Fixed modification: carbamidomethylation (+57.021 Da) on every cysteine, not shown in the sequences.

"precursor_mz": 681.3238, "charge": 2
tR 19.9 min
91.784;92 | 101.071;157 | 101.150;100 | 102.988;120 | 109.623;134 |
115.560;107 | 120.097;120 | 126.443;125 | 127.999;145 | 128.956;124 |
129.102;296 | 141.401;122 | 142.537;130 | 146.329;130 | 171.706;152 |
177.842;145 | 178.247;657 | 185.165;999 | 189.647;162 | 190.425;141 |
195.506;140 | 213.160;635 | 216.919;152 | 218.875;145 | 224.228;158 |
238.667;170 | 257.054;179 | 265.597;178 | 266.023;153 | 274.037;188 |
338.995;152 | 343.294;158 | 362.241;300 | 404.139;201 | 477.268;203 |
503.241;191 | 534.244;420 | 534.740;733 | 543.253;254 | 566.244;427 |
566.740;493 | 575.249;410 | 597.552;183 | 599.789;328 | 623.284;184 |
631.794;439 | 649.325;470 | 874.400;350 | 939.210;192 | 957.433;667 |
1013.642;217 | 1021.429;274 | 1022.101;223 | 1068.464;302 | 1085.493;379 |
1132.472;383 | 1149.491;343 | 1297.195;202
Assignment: VLQM(ox)SM(ox)YDSKK 99%
Mods: oxidation on M4 and oxidation on M6
Formula: C57H96N14O20S2
Calculated mass: 1360.6367 Da
Share of listed intensity explained: 52%
Matched peaks: imm. Q = 101.071, y1-18 = 129.102, a2 = 185.165, b2 = 213.160, y3 = 362.241, y4 = 477.268, y9-64(2+) = 543.253, y9-18(2+) = 566.244, y9-17(2+) = 566.740, y9(2+) = 575.249, y10-64(2+) = 599.789, y10-17(2+) = 623.284, y10(2+) = 631.794, p-64(2+) = 649.325, y7 = 874.400, y8-64 = 957.433, y8 = 1021.429, y9-64 = 1085.493, y9-17 = 1132.472, y9 = 1149.491

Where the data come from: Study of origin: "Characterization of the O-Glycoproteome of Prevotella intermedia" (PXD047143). The sample was prepared from Prevotella intermedia ATCC 25611 = DSM 20706. The sample: strain: ATCC 25611. Proteins were proteolysed with trypsin. The spectra were recorded on Orbitrap Fusion Lumos.